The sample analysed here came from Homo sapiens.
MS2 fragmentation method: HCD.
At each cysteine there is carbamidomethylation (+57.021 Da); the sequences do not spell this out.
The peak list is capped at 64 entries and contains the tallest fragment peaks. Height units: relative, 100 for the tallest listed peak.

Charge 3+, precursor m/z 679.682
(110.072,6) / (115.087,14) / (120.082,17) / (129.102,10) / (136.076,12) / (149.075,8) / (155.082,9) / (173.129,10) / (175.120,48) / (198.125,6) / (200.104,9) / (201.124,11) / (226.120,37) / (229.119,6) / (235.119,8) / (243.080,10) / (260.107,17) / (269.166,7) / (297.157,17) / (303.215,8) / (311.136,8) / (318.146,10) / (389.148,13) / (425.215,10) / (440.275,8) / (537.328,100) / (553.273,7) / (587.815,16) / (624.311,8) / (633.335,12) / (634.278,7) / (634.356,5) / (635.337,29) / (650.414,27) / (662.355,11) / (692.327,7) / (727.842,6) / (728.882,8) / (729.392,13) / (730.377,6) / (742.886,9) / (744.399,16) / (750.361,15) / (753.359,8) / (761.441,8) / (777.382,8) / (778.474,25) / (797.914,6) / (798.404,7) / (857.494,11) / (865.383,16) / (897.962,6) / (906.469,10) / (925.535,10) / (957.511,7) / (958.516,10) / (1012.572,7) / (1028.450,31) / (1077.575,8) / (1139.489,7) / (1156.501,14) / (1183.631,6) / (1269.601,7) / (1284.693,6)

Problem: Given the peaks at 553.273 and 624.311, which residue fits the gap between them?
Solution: The gap comes to 71.038. The residue that fits is alanine (A), residue mass 71.037.

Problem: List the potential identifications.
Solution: PQAQQAETGNSFQLPHKR 99%

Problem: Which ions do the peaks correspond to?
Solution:
immonium H: 110.072
immonium F: 120.082
y1: 175.120
a2: 198.125
QA internal: 200.104
b2: 226.120
PH internal: 235.119
y4++: 269.166
b3: 297.157
y2: 303.215
b4: 425.215
y3: 440.275
y4: 537.328
b5: 553.273
b6: 624.311
y5: 650.414
y13++: 742.886
b7: 753.359
y6-NH3: 761.441
y6: 778.474
y14-H2O++: 797.914
y14-NH3++: 798.404
y16-NH3++: 897.962
y16++: 906.469
y7: 925.535
y8: 1012.572
y10: 1183.631
y11: 1284.693

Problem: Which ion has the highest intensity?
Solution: At m/z 537.328: y4, corresponding to the last 4 residues (PHKR), charge 1+.

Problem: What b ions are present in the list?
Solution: b2, b3, b4, b5, b6 and b7.

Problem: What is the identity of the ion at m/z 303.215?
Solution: At m/z 303.215: y2, corresponding to the last 2 residues (KR), charge 1+.